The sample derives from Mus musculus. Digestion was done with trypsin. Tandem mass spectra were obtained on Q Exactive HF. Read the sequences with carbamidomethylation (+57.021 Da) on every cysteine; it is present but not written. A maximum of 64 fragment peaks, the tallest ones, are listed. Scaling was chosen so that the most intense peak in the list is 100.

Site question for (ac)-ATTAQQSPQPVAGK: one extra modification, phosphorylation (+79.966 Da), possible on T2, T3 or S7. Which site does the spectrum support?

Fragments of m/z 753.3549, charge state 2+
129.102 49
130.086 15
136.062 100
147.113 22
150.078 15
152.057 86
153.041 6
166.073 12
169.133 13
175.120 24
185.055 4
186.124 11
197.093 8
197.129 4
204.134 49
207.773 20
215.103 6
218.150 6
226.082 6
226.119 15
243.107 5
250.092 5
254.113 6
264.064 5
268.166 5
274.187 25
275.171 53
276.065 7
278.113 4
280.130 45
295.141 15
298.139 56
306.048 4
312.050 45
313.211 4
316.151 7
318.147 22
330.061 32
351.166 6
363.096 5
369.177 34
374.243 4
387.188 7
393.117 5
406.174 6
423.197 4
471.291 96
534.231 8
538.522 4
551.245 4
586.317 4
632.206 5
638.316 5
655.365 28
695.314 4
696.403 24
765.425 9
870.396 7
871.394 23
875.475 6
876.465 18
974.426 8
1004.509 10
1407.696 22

When tested against b3 at 316.151 and b4 at 387.188, the placement at S7 holds and the placement at T3 does not. Fits S7, not T2: b2 at 215.103, b3 at 316.151 and b4 at 387.188. The modified residue is S7: (ac)-ATTAQQS(ph)PQPVAGK.

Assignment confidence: 99%
Fragment assignments:
147.11: y1
204.13: y2
275.17: y3
374.24: y4
471.29: y5
696.40: y7
215.10: b2
316.15: b3
387.19: b4
129.10: y1-H2O
130.09: y1-NH3
186.12: y2-H2O
765.43: y8-H3PO4
423.20: y8-H2O^2
197.09: b2-H2O
298.14: b3-H2O
369.18: b4-H2O
268.17: internal PVA
393.12: internal QS(ph)P